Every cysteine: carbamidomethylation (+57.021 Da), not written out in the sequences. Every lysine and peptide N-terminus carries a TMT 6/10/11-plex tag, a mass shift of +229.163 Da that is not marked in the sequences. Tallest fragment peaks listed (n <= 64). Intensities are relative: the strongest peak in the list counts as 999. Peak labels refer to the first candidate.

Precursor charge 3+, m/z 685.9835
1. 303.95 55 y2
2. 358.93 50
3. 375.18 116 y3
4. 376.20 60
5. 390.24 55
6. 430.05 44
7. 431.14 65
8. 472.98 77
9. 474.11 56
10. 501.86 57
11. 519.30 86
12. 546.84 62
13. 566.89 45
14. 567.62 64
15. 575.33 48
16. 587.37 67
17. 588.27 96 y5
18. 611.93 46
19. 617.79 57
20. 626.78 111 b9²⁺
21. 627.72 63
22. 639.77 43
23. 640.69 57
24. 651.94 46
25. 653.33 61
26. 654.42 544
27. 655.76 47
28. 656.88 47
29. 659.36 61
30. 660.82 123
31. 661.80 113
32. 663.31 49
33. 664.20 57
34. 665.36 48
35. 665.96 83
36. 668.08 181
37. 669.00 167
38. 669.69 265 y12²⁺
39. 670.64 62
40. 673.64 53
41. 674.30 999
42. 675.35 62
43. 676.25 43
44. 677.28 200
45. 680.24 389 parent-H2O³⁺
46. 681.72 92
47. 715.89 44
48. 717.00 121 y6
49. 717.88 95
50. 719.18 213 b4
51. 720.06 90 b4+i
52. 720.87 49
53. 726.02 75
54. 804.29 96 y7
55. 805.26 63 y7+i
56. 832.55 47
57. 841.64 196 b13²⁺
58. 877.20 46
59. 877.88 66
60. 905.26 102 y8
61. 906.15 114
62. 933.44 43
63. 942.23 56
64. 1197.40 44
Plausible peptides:
1) DCLTPMGM[Oxidation]TSENVAER: 0.50
2) DCLTPM[Oxidation]GMTSENVAER: 0.45
The fragments leave the site open.
Taxon: Mus musculus

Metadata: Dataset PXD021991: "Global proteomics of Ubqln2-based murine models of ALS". Species in the dataset: Homo sapiens and Mus musculus. Protein cleavage by trypsin. Peptide fragmentation: CID. Fragment m/z values are accurate only to about 0.5.